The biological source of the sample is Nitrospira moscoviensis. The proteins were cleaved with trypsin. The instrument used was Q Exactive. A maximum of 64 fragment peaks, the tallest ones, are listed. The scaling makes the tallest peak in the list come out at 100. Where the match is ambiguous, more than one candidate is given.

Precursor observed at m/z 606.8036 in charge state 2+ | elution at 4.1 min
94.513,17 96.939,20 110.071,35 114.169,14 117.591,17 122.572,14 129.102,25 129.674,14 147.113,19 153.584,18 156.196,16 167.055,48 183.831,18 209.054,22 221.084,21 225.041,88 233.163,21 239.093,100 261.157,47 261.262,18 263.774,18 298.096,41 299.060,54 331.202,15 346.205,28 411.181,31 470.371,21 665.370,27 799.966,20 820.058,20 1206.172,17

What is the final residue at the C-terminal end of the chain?
Lysine, symbol K.

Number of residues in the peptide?
The peptide is 11 residues long.

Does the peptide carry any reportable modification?
Yep: carbamidomethylation on C1.

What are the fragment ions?
147.113	y1 +K
261.157	y3 +GG
665.370	y7
298.096	b2 +C[Carbamidomethyl]H
411.181	b3 +L
129.102	y1-H2O
110.071	H immonium

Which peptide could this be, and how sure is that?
{"C[Carbamidomethyl]HLHPAHVGGK": 0.99}

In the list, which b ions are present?
b2 and b3.

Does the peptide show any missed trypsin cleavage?
Zero missed sites.

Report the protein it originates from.
EfeO-type cupredoxin-like domain-containing protein (NITMOv2_4492, A0A0K2GIV1), residues 144 to 154.